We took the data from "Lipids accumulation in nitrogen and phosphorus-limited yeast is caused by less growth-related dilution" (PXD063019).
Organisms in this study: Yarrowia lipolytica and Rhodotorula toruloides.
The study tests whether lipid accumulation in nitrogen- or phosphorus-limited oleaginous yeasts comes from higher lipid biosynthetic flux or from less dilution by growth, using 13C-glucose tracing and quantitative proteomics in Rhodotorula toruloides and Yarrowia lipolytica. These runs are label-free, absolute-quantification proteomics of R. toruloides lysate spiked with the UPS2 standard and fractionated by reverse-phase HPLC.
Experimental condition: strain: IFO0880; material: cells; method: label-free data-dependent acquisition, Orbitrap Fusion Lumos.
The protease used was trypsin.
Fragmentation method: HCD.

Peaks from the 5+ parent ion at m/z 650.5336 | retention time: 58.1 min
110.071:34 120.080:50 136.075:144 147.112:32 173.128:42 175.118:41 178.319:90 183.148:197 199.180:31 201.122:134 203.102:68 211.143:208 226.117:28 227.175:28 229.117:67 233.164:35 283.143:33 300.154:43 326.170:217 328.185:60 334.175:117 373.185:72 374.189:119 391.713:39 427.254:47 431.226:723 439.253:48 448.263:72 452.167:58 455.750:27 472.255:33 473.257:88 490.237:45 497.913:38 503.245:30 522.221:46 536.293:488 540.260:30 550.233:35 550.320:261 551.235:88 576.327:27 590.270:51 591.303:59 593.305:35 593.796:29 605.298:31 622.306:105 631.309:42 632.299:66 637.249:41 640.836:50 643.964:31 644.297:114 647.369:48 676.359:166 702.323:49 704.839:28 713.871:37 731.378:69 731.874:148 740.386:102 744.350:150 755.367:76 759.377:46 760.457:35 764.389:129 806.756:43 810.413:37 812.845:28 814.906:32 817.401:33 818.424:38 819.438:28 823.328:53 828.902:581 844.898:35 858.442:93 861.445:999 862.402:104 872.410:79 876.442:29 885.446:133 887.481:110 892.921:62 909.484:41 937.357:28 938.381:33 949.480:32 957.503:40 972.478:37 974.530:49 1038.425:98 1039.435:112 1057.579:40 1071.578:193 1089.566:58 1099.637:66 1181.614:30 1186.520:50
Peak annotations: 175.118 y1+ +R, 631.309 y5+, 759.377 y6+ +Q, 858.442 y7+ +V, 957.503 y8+ +V, 1181.614 y10+ +SH, 591.303 y10++, 640.836 y11++ +V, 676.359 y12++ +A, 740.386 y13++ +Q, 861.445 y15++ +EI, 806.756 y21+++, 490.237 b4+, 702.323 b6+ +PD, 713.871 b12++, 764.389 b13++ +T, 828.902 b14++ +E, 885.446 b15++ +I, 949.480 b16++ +Q, 731.378 y13-H2O++, 731.874 y13-NH3++, 704.839 b12-H2O++, 755.367 b13-H2O++, 876.442 b15-H2O++, 110.071 imm(H), 120.080 imm(F)
Top candidate: GRFEPDEPIRQTTEIQAVSHVVQENNVR
Conf.: 0.99
Modified residues: none | Mass error: -0.5 ppm | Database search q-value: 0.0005 | Observed mass: 3247.632 Da | Stretches of unproven order: G1-E4, P5-D6, P8-T12, S19-H20, E24-V27